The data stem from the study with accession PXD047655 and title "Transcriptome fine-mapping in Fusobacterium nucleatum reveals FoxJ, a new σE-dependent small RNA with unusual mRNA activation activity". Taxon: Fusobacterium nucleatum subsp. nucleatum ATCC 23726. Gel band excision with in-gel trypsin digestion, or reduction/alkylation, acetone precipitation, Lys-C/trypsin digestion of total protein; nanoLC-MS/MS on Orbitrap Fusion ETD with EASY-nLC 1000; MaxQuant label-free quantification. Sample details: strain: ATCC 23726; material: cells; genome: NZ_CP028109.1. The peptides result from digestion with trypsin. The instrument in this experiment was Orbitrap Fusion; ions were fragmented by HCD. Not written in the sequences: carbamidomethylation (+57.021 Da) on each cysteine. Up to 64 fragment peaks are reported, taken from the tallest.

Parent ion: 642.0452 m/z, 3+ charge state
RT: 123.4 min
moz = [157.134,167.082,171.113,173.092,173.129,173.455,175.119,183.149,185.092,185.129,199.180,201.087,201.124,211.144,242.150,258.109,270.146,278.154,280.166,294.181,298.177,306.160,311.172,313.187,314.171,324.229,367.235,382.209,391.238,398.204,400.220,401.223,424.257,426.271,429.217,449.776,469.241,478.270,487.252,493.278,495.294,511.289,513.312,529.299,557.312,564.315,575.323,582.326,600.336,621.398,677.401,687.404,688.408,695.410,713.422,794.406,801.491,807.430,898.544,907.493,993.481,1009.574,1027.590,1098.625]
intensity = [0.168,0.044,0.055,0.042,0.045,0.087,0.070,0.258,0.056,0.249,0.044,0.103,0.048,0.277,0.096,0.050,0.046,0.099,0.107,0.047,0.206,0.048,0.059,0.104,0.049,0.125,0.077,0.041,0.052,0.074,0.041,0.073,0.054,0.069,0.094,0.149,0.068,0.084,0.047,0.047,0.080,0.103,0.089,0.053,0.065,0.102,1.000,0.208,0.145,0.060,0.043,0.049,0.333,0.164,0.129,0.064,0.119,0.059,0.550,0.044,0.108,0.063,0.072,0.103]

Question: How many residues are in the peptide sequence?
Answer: Residues: 19.

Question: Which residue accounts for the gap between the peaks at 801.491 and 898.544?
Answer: The separation is 97.053, consistent with proline (P) at residue mass 97.053.

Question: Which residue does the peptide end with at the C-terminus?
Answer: Lysine, i.e. K.

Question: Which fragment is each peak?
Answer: 278.154 (y2+), 391.238 (y3+), 478.270 (y4+), 575.323 (y5+), 688.408 (y6+), 801.491 (y7+), 898.544 (y8+), 449.776 (y8++), 1027.590 (y9+), 1098.625 (y10+), 185.129 (b2+), 426.271 (b5+), 600.336 (b7+), 713.422 (b8+), 557.312 (y5-H2O+), 1009.574 (y9-H2O+), 495.294 (b6-H2O+), 582.326 (b7-H2O+), 695.410 (b8-H2O+), 157.134 (a2+), 167.082 (internal PS-H2O), 171.113 (internal IG), 173.092 (internal AE-CO), 173.129 (internal SI-CO), 183.149 (internal PL-CO), 185.092 (internal PS), 201.087 (internal AE), 201.124 (internal SI), 211.144 (internal PL), 242.150 (internal AIG), 280.166 (internal LPS-H2O), 298.177 (internal LPS), 313.187 (internal AIGA), 314.171 (internal IAE), 324.229 (internal PLL), 429.217 (internal PSLM), 621.398 (internal PLLPSL)

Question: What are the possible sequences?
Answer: IAIGASSIIAEPLLPSLMK 99%